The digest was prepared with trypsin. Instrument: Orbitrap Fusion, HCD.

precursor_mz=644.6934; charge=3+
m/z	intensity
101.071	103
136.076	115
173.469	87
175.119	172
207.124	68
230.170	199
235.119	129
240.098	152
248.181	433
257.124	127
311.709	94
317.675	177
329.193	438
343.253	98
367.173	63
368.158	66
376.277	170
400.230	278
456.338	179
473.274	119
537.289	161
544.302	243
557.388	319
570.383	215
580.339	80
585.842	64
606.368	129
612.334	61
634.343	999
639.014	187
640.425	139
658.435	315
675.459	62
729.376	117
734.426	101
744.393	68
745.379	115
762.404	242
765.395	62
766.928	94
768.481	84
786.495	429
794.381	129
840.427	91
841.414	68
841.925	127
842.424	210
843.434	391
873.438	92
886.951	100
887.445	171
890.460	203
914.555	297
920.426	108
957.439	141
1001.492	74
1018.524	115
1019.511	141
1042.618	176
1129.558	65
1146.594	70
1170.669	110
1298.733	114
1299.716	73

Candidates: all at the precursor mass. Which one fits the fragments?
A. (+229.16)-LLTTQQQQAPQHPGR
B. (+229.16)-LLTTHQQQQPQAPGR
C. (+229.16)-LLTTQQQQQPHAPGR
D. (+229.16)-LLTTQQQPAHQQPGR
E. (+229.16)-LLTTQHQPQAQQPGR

Answer: C
Matches (b and y ions) = 14 for A, 8 for B, 19 for C, 12 for D and 8 for E.

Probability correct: 0.99
Interpreted peaks: {"y6": 634.34, "y3": 329.19, "b5": 786.50, "b3": 557.39, "b4": 658.44, "b6": 914.56, "y4": 400.23, "y7": 762.40, "y8": 890.46, "tag ion": 230.17, "p-17^3": 639.01, "b2": 456.34, "y6^2": 317.68, "b7": 1042.62, "y1": 175.12, "y5": 537.29, "b4-18": 640.43, "internal-PH": 235.12, "internal-QQ": 257.12, "y7-17": 745.38, "y9": 1018.52, "b9": 1298.73, "b8": 1170.67, "imm Q": 101.07, "b1": 343.25, "b11^2": 766.93, "y8-17": 873.44, "b5-18": 768.48, "y9-17": 1001.49, "internal-PH-28": 207.12, "y10-17": 1129.56}